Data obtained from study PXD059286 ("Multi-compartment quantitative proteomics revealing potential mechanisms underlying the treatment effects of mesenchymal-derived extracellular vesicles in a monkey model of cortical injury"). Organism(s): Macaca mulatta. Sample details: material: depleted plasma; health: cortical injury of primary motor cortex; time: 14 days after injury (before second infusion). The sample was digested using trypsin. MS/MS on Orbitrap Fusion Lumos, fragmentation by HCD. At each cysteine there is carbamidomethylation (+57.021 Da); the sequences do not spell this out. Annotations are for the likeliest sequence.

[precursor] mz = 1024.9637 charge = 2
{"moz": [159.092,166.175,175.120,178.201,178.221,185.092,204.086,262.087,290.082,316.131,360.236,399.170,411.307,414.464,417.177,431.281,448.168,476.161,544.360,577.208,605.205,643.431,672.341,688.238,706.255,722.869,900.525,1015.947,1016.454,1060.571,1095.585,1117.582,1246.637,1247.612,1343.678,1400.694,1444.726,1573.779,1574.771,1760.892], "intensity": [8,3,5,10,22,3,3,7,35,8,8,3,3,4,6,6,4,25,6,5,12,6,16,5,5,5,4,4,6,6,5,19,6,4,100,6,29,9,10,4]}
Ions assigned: 1343.678 is y12, 290.082 is b2, 1444.726 is y13, 476.161 is b3, 1117.582 is y10, 672.341 is y12(2+), 605.205 is b4, 1574.771 is y14 isotope, 1573.779 is y14, 159.092 is W immonium, 316.131 is internal EW, 360.236 is y3, 262.087 is a2, 431.281 is y4, 417.177 is internal WET, 1016.454 is precursor-NH3(2+), 544.360 is y5, 1060.571 is y9, 1246.637 is y11, 643.431 is y6, 688.238 is b5-H2O, 706.255 is b5, 175.120 is y1, 722.869 is y13(2+), 577.208 is a4, 448.168 is a3, 900.525 is y8, 399.170 is internal WET-H2O
Possible sequences:
* CEWETPEGCEQVLAGKR (99%)
Theoretical neutral mass: 2047.9092 Da
Measured neutral mass: 2047.913 Da